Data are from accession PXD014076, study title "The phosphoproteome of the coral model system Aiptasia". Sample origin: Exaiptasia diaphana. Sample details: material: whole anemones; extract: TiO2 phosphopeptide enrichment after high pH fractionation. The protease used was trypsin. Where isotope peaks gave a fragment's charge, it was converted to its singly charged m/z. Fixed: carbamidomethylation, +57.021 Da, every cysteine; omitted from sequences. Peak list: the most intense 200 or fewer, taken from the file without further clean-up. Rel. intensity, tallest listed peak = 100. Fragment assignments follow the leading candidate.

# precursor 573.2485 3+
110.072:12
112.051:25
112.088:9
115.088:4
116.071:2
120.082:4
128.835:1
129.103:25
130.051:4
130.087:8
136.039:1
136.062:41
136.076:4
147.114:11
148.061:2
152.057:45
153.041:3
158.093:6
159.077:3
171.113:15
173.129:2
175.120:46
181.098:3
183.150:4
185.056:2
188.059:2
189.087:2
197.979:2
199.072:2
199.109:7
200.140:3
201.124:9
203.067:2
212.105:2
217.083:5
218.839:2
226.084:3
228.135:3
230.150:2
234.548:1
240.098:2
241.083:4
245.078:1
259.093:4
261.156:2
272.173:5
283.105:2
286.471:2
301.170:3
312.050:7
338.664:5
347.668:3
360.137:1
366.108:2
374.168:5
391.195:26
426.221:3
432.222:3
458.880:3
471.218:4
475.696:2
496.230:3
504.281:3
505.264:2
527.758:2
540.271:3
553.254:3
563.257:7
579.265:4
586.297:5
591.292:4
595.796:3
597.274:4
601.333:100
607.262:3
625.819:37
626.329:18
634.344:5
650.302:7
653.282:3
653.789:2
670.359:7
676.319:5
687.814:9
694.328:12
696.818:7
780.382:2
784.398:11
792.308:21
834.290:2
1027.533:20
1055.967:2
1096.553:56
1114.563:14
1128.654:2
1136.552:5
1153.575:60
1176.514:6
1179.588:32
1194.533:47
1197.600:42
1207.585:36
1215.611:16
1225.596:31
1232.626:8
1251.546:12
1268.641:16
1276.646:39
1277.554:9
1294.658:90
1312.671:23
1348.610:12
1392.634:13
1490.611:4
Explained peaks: Imm-R-17 at 112.09; y1-17 at 158.09; y1 at 175.12; a3 at 200.14; b3 at 228.14; y5^2 at 301.17; PT[+79.9663]S internal at 366.11; y3-17 at 374.17; y3 at 391.20; y4 at 504.28; y9^2 at 563.26; y5 at 601.33; y6-98 at 670.36; y12-98^2 at 696.82; y7-98 at 784.40; y9-98 at 1027.53; y10-98 at 1114.56; y10-18 at 1194.53; y12-98 at 1392.63; y12 at 1490.61
Call: GGIPT[+79.9663]SSRNS[+79.9663]PISER
ID confidence: moderate
Could also be: GGIPTS[+79.9663]SRNS[+79.9663]PISER (very low)
The fragments leave the site open.
Protein: Membrane-associated guanylate kinase, WW and PDZ domain-containing protein 2-like (A0A913XPW5) | Observed mass: 1716.724 Da